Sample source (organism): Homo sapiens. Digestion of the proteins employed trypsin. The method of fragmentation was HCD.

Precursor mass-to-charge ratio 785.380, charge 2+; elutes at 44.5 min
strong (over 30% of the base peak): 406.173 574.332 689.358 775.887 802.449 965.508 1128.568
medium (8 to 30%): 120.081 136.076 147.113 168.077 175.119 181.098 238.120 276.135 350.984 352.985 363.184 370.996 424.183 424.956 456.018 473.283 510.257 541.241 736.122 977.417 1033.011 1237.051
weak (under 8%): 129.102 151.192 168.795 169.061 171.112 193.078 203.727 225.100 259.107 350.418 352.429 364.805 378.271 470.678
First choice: Q[Deamidated]GGPTYYIDTNALR (high, 95%)
Mods: deamidation on Q1
Calculated mass: 1568.7471 Da
Cleavages seen: 7 of 13
Organism: Homo sapiens
Precursor neutral mass: 1568.745 Da
Stretches of unproven order: Q1-T5, N11-L13
Peak annotations: 136.08: Imm-Y | 169.06: b2-H2O | 175.12: y1 | 424.18: b5-H2O | 473.28: y4 | 574.33: y5 | 689.36: y6 | 802.45: y7 | 965.51: y8 | 1128.57: y9